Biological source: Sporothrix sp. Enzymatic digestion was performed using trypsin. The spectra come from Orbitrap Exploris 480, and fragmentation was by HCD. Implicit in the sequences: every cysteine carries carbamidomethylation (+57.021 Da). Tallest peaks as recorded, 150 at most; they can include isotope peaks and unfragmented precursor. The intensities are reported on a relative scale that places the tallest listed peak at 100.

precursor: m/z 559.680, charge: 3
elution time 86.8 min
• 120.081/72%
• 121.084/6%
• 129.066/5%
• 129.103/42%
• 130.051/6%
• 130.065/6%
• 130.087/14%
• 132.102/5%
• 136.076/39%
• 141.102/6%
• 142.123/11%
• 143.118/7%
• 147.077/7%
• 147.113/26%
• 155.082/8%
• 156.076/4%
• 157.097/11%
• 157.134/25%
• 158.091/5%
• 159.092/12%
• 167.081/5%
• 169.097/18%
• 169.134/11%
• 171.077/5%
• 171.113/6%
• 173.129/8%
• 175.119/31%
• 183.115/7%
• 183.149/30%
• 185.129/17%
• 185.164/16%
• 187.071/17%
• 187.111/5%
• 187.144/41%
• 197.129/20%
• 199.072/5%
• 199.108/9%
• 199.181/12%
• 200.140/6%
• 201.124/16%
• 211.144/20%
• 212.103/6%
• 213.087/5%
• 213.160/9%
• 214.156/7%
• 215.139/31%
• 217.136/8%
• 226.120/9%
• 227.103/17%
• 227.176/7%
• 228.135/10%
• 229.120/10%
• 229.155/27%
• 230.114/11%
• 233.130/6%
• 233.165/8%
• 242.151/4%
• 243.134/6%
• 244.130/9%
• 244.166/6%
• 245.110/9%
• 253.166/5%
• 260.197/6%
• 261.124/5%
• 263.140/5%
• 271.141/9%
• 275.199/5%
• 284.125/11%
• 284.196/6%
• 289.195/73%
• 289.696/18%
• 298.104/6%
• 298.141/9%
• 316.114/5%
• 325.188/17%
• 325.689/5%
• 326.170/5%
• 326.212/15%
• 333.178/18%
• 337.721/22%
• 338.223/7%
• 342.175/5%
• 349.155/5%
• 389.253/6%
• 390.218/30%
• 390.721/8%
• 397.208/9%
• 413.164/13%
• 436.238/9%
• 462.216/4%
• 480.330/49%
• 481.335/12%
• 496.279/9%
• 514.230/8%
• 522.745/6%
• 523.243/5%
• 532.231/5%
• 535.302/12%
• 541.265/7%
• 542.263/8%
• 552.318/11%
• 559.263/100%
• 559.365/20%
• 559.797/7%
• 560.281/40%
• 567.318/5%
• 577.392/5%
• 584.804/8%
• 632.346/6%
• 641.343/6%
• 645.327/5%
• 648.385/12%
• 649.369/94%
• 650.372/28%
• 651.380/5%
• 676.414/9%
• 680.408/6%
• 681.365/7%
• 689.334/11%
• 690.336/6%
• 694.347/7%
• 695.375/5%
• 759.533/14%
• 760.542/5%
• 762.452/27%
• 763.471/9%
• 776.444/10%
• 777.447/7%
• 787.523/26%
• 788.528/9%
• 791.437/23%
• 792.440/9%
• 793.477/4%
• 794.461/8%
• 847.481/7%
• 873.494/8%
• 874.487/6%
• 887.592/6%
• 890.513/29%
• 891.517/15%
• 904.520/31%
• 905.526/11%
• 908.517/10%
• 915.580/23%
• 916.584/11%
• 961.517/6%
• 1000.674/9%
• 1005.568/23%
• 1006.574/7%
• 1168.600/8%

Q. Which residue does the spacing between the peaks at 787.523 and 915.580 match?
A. For a gap of 128.057, the match is glutamine (Q), with residue mass 128.059.

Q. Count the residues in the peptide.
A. The peptide has 14 residues.

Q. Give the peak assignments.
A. 649.37 y5, 289.20 b5++, 480.33 b4, 136.08 imm Y, 175.12 y1, 890.51 y7, 650.37 y5 M+1, 762.45 y6, 787.52 b7, 915.58 b8, 337.72 b6++, 289.70 b5++ M+1, 325.19 y5++, 891.52 y7 M+1, 481.34 b4 M+1, 916.58 b8 M+1, 552.32 y4, 788.53 b7 M+1, 338.22 b6++ M+1, 389.25 y3, 632.35 y5-NH3, 253.17 b2-NH3, 158.09 y1-NH3, 651.38 y5 M+2, 325.69 y5++ M+1

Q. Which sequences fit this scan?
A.
* IRPLPPIQLPYTIR 99%

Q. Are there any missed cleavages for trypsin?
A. Count: 0.